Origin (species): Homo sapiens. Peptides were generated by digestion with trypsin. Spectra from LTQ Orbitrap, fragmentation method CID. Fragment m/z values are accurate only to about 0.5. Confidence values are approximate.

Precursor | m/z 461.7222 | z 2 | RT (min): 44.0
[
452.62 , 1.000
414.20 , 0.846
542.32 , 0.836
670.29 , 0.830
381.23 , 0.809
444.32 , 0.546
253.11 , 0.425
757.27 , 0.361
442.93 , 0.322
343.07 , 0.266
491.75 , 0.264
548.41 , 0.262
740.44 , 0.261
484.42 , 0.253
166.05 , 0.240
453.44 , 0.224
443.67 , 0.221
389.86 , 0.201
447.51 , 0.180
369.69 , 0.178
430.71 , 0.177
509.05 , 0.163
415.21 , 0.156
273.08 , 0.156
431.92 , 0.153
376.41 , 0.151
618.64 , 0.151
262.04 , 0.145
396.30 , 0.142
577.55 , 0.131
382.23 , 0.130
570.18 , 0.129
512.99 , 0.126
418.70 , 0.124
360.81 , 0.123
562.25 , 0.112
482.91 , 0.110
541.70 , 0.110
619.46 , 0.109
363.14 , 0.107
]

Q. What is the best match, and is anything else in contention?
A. DNLAQQSF
Confidence: very high

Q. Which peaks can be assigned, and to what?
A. {"y1": 166.05, "y2": 253.11, "b3": 343.07, "y3-18": 363.14, "y3": 381.23, "y3 isotope": 382.23, "b4-18": 396.30, "b4": 414.20, "b4 isotope": 415.21, "precursor-18^2": 452.62, "y4": 509.05, "b5": 542.32, "y5-18": 562.25, "b6": 670.29, "b7": 757.27}

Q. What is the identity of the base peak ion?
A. m/z 452.62, ion precursor-18^2, the whole peptide after loss of water.

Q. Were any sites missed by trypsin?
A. No missed cleavages.